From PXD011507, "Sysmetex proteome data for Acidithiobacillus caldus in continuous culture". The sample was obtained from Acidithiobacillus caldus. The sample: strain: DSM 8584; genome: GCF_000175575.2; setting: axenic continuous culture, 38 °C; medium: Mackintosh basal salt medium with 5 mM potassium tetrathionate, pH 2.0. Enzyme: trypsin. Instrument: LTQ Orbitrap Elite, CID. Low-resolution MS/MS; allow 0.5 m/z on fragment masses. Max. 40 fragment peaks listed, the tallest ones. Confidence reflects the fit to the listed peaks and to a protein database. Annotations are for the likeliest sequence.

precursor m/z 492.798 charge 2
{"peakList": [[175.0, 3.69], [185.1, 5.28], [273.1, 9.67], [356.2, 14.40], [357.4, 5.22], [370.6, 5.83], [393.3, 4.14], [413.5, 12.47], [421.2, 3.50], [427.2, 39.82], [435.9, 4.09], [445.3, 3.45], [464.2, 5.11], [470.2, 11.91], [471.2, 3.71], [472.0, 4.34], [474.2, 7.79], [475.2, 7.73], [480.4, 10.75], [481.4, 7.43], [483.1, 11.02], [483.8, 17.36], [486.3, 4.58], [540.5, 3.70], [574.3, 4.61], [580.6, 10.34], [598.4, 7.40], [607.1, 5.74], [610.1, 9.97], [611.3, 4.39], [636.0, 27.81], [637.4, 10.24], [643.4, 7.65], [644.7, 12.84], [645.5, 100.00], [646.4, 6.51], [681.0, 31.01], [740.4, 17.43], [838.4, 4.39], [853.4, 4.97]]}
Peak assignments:
ion	m/z
b5	427.2
b8	740.4
parent-H2O++	483.8
y3-H2O	356.2
b9	853.4
y4	445.3
Peptide: RAAAGIAELL (prob. 0.99)
Calculated monoisotopic mass: 983.5764 Da; Order not fixed by the main ion series: R1-G5, A7-E8